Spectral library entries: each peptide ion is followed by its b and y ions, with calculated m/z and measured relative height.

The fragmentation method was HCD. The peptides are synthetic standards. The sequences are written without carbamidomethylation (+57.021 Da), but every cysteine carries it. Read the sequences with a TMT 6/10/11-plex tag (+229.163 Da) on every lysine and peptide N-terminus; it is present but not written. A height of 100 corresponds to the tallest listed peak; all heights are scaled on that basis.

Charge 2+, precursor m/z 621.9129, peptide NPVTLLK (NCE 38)
344.213 -- 100 b1, 376.276 -- 39 y1, 441.266 -- 10 b2, 450.310 -- 2 y6^2+, 489.360 -- 29 y2, 540.334 -- 18 b3,
602.444 -- 19 y3, 641.382 -- 19 b4, 703.492 -- 33 y4, 754.466 -- 14 b5, 802.560 -- 6 y5, 867.550 -- 10 b6,
899.613 -- 56 y6

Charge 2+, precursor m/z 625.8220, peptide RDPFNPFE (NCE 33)
148.060 -- 4 y1, 295.129 -- 22 y2, 373.213 -- 8 b4^2+, 386.271 -- 9 b1, 392.182 -- 79 y3, 430.235 -- 100 b5^2+,
478.761 -- 100 b6^2+, 501.298 -- 73 b2, 506.225 -- 12 y4, 552.295 -- 66 b7^2+, 598.351 -- 1 b3, 745.419 -- 10 b4,
750.346 -- 22 y6, 859.462 -- 51 b5, 1103.583 -- 1 b7

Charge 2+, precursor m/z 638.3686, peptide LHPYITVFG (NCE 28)
223.108 -- 27 y2, 322.176 -- 5 y3, 370.718 -- 32 b4^2+, 427.260 -- 46 b5^2+, 477.784 -- 100 b6^2+, 480.313 -- 29 b2,
527.318 -- 41 b7^2+, 600.853 -- 15 b8^2+, 740.429 -- 10 b4, 853.513 -- 12 b5, 954.561 -- 10 b6, 1053.629 -- 10 b7

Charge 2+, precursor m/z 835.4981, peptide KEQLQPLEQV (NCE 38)
118.086 -- 2 y1, 246.145 -- 4 y2, 375.187 -- 1 y3, 543.340 -- 100 b5^2+, 585.324 -- 5 y5, 587.428 -- 8 b1,
591.866 -- 11 b6^2+, 648.408 -- 11 b7^2+, 712.929 -- 8 b8^2+, 716.471 -- 7 b2, 776.959 -- 2 b9^2+, 844.529 -- 12 b3,
957.613 -- 11 b4, 1085.672 -- 18 b5

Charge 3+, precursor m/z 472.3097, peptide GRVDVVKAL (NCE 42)
132.102 -- 5 y1, 203.139 -- 4 y2, 222.150 -- 17 b2^2+, 271.684 -- 1 b3^2+, 287.192 -- 2 b1, 329.198 -- 100 b4^2+,
378.732 -- 7 b5^2+, 428.266 -- 7 b6^2+, 437.284 -- 1 y6^2+, 443.293 -- 2 b2, 542.361 -- 1 b3, 560.397 -- 16 y3,
657.388 -- 9 b4, 659.465 -- 6 y4, 756.457 -- 3 b5, 758.534 -- 5 y5, 855.525 -- 4 b6, 873.561 -- 3 y6

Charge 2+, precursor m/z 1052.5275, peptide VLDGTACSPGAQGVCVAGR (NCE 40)
175.119 -- 34 y1, 232.140 -- 9 y2, 303.178 -- 17 y3, 329.239 -- 100 b1, 402.246 -- 13 y4, 442.323 -- 32 b2,
557.350 -- 98 b3, 562.277 -- 17 y5, 614.371 -- 21 b4, 661.345 -- 8 y6, 715.419 -- 30 b5, 718.366 -- 20 y7,
786.456 -- 24 b6, 846.425 -- 8 y8, 917.462 -- 8 y9, 946.487 -- 27 b7, 974.484 -- 6 y10, 1033.519 -- 25 b8,
1071.536 -- 50 y11, 1158.568 -- 25 y12, 1187.593 -- 7 b10, 1258.630 -- 9 b11, 1318.599 -- 16 y13, 1386.688 -- 4 b12,
1389.636 -- 19 y14, 1490.684 -- 5 y15, 1547.705 -- 73 y16, 1662.732 -- 13 y17, 1775.816 -- 15 y18, 1929.936 -- 5 b18

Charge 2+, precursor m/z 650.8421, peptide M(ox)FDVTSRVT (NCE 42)
120.066 -- 9 y1, 219.134 -- 9 y2, 375.235 -- 20 y3, 377.206 -- 7 b1, 462.267 -- 53 y4, 524.274 -- 4 b2,
563.315 -- 13 y5, 639.301 -- 29 b3, 662.383 -- 100 y6, 738.369 -- 11 b4, 777.410 -- 22 y7, 839.417 -- 4 b5,
924.479 -- 27 y8, 1082.550 -- 40 b7

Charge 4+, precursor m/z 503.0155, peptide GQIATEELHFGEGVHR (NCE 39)
175.119 -- 14 y1, 287.192 -- 13 b1, 312.178 -- 6 y2, 401.204 -- 1 y7^2+, 411.246 -- 2 y3, 415.250 -- 100 b2,
468.268 -- 13 y4, 469.733 -- 17 y8^2+, 526.275 -- 4 y9^2+, 528.334 -- 38 b3, 590.797 -- 3 y10^2+, 597.310 -- 4 y5,
599.371 -- 7 b4, 654.332 -- 29 y6, 705.842 -- 5 y12^2+, 741.360 -- 3 y13^2+, 801.400 -- 31 y7, 938.459 -- 13 y8,
1051.543 -- 3 y9, 1180.586 -- 1 y10

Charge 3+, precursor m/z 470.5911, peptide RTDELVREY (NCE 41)
182.081 -- 13 y1, 193.639 -- 8 b1^2+, 244.163 -- 5 b2^2+, 301.677 -- 100 b3^2+, 366.198 -- 55 b4^2+, 386.271 -- 2 b1,
422.740 -- 33 b5^2+, 467.225 -- 17 y3, 472.274 -- 17 b6^2+, 487.319 -- 3 b2, 566.293 -- 39 y4, 602.346 -- 8 b3,
679.377 -- 23 y5, 731.389 -- 14 b4, 808.420 -- 20 y6, 844.473 -- 12 b5, 923.447 -- 4 y7, 943.541 -- 4 b6,
1024.495 -- 5 y8

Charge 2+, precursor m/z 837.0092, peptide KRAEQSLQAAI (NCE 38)
132.102 -- 3 y1, 203.139 -- 5 y2, 536.337 -- 6 b5^2+, 579.853 -- 18 b6^2+, 587.428 -- 3 b1, 636.395 -- 26 b7^2+,
700.425 -- 100 b8^2+, 735.943 -- 48 b9^2+, 743.529 -- 2 b2, 771.462 -- 29 b10^2+, 943.609 -- 3 b4, 1071.667 -- 1 b5,
1086.590 -- 2 y10, 1158.700 -- 3 b6, 1271.784 -- 4 b7, 1399.842 -- 1 b8

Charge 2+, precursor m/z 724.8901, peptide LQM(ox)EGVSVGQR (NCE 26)
175.119 -- 66 y1, 343.254 -- 100 b1, 360.199 -- 23 y3, 459.267 -- 8 y4, 471.313 -- 46 b2, 546.299 -- 28 y5,
618.348 -- 15 b3, 645.368 -- 6 y6, 702.389 -- 93 y7, 747.391 -- 57 b4, 804.412 -- 11 b5, 831.432 -- 22 y8,
903.481 -- 43 b6, 978.467 -- 24 y9, 990.513 -- 30 b7, 1089.581 -- 54 b8, 1106.526 -- 58 y10, 1146.603 -- 9 b9,
1274.661 -- 36 b10

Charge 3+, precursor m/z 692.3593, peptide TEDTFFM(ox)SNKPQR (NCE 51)
175.119 -- 46 y1, 303.178 -- 3 y2, 331.218 -- 22 b1, 379.248 -- 2 y4^2+, 400.230 -- 30 y3, 436.269 -- 12 y5^2+,
460.260 -- 26 b2, 479.785 -- 2 y6^2+, 575.287 -- 100 b3, 676.335 -- 30 b4, 757.488 -- 1 y4, 823.404 -- 12 b5,
871.531 -- 1 y5, 958.563 -- 3 y6, 970.472 -- 3 b6

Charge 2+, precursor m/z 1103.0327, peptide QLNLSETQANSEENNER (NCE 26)
175.119 -- 35 y1, 304.162 -- 7 y2, 358.229 -- 100 b1, 418.204 -- 8 y3, 471.313 -- 56 b2, 532.247 -- 30 y4,
585.356 -- 74 b3, 661.290 -- 25 y5, 698.440 -- 48 b4, 785.472 -- 30 b5, 790.333 -- 7 y6, 877.365 -- 16 y7,
914.514 -- 39 b6, 991.408 -- 18 y8, 1015.562 -- 23 b7, 1062.445 -- 24 y9, 1143.621 -- 23 b8, 1190.503 -- 15 y10,
1214.658 -- 19 b9, 1291.551 -- 35 y11, 1328.701 -- 14 b10, 1420.594 -- 20 y12, 1507.625 -- 52 y13, 1544.775 -- 11 b12,
1620.710 -- 20 y14, 1673.818 -- 9 b13, 1734.753 -- 36 y15, 1787.861 -- 3 b14, 1847.837 -- 33 y16